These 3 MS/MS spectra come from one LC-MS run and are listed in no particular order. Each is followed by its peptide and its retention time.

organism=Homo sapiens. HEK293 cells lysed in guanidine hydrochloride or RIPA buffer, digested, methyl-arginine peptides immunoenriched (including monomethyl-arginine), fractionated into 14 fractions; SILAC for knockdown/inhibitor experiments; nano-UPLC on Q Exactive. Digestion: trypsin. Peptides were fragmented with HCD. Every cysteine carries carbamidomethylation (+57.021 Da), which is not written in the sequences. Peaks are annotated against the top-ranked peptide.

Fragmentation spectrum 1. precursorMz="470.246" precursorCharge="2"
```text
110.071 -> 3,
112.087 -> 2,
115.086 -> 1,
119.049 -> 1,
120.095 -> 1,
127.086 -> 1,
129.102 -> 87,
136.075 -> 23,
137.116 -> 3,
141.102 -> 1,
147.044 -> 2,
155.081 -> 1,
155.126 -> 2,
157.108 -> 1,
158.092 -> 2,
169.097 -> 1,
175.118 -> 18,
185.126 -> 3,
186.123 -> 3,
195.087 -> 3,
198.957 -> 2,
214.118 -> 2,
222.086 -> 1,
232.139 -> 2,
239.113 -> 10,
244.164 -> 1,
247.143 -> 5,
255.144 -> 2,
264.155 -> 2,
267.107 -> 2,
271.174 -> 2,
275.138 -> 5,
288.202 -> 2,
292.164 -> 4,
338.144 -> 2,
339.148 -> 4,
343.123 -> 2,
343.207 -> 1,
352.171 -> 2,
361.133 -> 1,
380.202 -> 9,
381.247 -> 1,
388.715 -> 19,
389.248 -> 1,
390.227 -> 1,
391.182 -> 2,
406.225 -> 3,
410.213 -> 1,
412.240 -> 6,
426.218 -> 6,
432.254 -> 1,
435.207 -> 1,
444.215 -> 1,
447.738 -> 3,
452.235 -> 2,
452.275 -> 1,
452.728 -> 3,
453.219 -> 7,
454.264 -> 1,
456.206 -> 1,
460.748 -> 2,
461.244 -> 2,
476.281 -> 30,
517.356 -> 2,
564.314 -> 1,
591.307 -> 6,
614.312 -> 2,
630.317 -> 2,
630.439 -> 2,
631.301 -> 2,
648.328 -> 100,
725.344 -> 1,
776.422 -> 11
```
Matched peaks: y6 (648.33), y4 (476.28), immonium Y (136.08), y7++ (388.72), y1 (175.12), y7 (776.42), y7-NH3++ (380.20), y5 (591.31), b2-NH3 (275.14), b2 (292.16), KG internal (186.12), y1-NH3 (158.09), y6-H2O (630.32), y6-NH3 (631.30), immonium R-NH3 (112.09), y2-NH3 (271.17), precursor-H2O++ (461.24), y2 (288.20), GDST internal (361.13), y1-H2O (157.11), y3 (389.25)
Candidates:
  YKGDSTIR - 0.99
Recorded at 5.6 min

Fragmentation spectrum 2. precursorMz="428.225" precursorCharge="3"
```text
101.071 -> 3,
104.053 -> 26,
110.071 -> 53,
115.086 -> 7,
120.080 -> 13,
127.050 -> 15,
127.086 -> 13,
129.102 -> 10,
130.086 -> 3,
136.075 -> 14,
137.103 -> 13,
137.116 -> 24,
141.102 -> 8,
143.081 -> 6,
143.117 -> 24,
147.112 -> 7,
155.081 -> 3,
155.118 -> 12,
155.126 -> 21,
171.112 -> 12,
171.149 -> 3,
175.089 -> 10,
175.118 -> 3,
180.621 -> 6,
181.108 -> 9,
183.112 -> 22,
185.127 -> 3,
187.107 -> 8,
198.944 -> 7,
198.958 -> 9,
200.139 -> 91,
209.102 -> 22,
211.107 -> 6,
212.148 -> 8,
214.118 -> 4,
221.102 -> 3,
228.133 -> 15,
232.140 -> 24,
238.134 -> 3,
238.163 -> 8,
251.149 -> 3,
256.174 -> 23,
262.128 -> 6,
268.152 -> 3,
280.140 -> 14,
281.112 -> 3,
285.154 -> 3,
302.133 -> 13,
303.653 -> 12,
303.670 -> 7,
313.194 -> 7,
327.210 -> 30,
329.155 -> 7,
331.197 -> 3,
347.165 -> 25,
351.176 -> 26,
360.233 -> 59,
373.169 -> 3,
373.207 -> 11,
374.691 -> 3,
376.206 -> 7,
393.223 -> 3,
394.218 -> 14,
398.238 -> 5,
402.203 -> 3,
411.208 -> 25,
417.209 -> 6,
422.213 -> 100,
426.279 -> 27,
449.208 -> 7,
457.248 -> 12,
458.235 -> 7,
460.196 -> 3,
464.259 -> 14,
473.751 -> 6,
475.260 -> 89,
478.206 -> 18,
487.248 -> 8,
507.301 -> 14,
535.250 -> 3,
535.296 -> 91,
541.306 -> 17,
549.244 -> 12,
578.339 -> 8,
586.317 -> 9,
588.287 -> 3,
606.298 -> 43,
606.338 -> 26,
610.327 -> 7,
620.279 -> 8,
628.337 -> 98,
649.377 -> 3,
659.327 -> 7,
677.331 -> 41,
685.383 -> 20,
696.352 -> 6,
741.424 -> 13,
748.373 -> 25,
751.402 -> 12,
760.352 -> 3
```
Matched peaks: b5 (422.21), b6 (535.30), y4 (475.26), y3 (360.23), immonium H (110.07), y5 (606.30), y6 (677.33), b4 (351.18), b7 (606.34), immonium M (104.05), y7 (748.37), b2 (209.10), a5 (394.22), b3 (280.14), a6 (507.30), y5++ (303.65), y4-H2O (457.25), y1-H2O (129.10), a2 (181.11), a7 (578.34), b7++ (303.67), y4-NH3 (458.24), N[Deamidated]GR internal (329.16), y1 (147.11), AA-CO internal (115.09), y3++ (180.62), b3-H2O (262.13), AA internal (143.08), AAA internal (214.12), y4++ (238.13), AAAA internal (285.15), AL internal (185.13), b6++ (268.15), y7++ (374.69), y1-NH3 (130.09), MN[Deamidated]GR internal (460.20)
Candidates:
  HAAAALAAMN[Deamidated]GRK - 0.99
Recorded at 13.7 min

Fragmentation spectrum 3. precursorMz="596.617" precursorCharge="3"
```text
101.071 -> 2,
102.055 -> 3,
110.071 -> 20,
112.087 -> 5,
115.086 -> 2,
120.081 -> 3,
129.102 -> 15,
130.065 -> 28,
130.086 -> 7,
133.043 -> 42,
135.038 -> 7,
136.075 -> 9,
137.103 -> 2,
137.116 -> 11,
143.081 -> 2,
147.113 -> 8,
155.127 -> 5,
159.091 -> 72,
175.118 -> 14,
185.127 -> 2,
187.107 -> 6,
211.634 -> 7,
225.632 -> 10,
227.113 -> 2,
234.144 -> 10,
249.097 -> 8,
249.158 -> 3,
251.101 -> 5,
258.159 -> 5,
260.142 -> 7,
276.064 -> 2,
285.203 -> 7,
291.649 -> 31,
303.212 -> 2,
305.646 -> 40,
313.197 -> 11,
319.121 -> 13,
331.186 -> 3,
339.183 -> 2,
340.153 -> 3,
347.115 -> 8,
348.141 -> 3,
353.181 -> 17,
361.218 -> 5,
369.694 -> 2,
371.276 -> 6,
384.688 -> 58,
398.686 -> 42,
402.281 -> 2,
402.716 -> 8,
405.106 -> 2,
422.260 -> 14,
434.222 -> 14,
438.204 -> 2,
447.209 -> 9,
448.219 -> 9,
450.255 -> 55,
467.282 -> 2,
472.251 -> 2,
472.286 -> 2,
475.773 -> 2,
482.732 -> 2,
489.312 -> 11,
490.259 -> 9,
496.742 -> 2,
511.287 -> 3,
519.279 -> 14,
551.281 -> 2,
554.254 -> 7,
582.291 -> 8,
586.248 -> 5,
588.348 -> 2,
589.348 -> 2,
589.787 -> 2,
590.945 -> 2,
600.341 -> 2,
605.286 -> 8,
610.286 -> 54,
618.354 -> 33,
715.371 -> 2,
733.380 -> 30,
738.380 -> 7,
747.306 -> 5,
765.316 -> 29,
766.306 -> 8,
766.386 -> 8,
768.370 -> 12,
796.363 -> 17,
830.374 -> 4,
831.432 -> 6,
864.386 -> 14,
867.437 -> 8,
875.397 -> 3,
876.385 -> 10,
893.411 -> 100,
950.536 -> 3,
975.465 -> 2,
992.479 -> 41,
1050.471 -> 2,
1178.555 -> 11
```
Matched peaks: y7 (893.41), immonium W (159.09), b4 (450.26), b5 (610.29), immonium C(cam) (133.04), b6++ (398.69), y8 (992.48), b5++ (305.65), y5 (618.35), y6 (733.38), immonium H (110.07), b6 (796.36), y1-H2O (129.10), a4 (422.26), CW-CO internal (319.12), a6 (768.37), y4 (489.31), b3 (313.20), y9 (1178.56), b4++ (225.63), y7-NH3 (876.39), b7++ (448.22), y7++ (447.21), CW internal (347.12), y1 (147.11), a5 (582.29), a3 (285.20), y1-NH3 (130.09), SV internal (187.11), immonium R-NH3 (112.09), immonium E (102.06), y7-H2O (875.40), CD internal (276.06), y8++ (496.74), y2 (303.21), y3 (402.28), precursor-NH3+++ (590.95), y5-H2O (600.34), y7-H2O++ (438.20), CDE internal (405.11), y9++ (589.79), ESVR internal (472.25), y6-H2O (715.37), y4-NH3 (472.29)
Candidates:
  RGVHCWVCDESVRK - 0.99
Recorded at 18.5 min